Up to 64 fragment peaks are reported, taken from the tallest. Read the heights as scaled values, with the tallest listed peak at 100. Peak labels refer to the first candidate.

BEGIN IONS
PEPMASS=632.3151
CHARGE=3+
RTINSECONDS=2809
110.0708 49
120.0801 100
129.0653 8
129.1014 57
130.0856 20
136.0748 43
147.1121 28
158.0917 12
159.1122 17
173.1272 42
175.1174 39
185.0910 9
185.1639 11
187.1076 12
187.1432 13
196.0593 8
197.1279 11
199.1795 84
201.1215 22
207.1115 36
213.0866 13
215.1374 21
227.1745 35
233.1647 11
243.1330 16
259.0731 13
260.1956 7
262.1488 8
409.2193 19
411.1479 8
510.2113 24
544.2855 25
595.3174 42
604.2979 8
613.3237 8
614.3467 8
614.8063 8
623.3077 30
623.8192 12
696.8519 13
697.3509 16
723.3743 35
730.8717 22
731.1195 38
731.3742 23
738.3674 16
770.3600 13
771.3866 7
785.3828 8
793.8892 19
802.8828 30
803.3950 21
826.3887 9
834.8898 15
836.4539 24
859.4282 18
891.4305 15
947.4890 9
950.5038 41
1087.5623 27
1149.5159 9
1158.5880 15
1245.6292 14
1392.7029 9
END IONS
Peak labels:
110.0708,H immonium
120.0801,F immonium
158.0917,y(1)-NH3+
159.1122,internal SV-CO
175.1174,y(1)+
187.1076,internal SV
199.1795,a(2)+
215.1374,internal LE-CO
227.1745,b(2)+
243.1330,internal LE
262.1488,y(2)+
409.2193,y(3)+
544.2855,y(9)++
595.3174,y(5)+
614.8063,y(11)-NH3++
696.8519,y(12)++
697.3509,y(12)++ 13C
723.3743,y(6)+
738.3674,y(13)-CH4SO++
770.3600,y(13)++
826.3887,y(14)-NH3++
834.8898,y(14)++
836.4539,y(7)+
859.4282,y(15)-CH4SO++
891.4305,y(15)++
950.5038,y(8)+
1087.5623,y(9)+
1158.5880,y(10)+
1245.6292,y(11)+
1392.7029,y(12)+
Possible sequences:
1) ILEM[Oxidation]FSAHNLQSVFSR - 0.99
Mods: oxidation on M4
Chemical formula: C84H131N23O25S
Monoisotopic mass: 1893.9407 Da
Error: -9.1 ppm
Intensity explained: 55%
Bonds covered: 14 of 15
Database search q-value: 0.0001
Taxon: Homo sapiens
Precursor neutral mass: 1893.923 Da

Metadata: The origin of the sample is Homo sapiens. The study looks for interaction partners that may mediate oncogenesis driven by the FGFR3-TACC3 fusion in lung cancer. FLAG immunoprecipitates from A549 cells expressing FGFR3 or one of two FGFR3-TACC3 fusion variants (FTS, FTL) were analysed by label-free quantitative proteomics. The enzyme used for digestion was trypsin. Which instrument and fragmentation? Orbitrap Exploris 480 and HCD.